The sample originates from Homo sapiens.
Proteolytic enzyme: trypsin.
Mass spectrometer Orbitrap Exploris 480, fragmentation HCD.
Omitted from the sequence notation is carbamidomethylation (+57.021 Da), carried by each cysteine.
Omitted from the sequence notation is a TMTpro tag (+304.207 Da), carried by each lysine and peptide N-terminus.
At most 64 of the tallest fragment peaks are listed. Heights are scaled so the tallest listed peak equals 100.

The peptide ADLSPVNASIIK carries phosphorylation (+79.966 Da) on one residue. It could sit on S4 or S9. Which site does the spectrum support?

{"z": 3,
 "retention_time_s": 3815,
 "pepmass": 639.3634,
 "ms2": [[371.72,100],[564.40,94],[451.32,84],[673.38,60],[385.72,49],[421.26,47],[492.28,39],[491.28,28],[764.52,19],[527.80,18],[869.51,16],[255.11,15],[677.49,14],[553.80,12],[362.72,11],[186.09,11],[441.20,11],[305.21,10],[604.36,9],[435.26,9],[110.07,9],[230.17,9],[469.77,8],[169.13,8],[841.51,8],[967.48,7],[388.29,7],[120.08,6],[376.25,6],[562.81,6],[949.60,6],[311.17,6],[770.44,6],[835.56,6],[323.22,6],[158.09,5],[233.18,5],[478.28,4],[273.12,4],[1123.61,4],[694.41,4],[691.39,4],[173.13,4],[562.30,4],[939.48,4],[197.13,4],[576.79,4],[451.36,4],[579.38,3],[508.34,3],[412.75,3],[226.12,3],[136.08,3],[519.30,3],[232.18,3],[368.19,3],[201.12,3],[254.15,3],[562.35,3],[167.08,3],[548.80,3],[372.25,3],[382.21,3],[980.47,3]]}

Judged by y4 at 764.52, y6 at 949.60 and b6 at 967.48, the fit is to S4 and not to S9. It sits on S4: ADLS[Phospho]PVNASIIK.

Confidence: high, 99%
Annotated peaks: 158.09 NA-CO internal, 169.13 PV-CO internal, 173.13 SI-CO internal, 186.09 NA internal, 197.13 PV internal, 201.12 SI internal, 255.11 NAS-H2O internal, 273.12 NAS internal, 305.21 whole tag, 311.17 PVN internal, 376.25 b1, 382.21 PVNA internal, 451.32 y1, 491.28 b2, 564.40 y2, 604.36 b3, 673.38 b4-H3PO4, 677.49 y3, 764.52 y4, 770.44 b5-H3PO4, 835.56 y5, 869.51 b6-H3PO4, 939.48 a6, 949.60 y6, 967.48 b6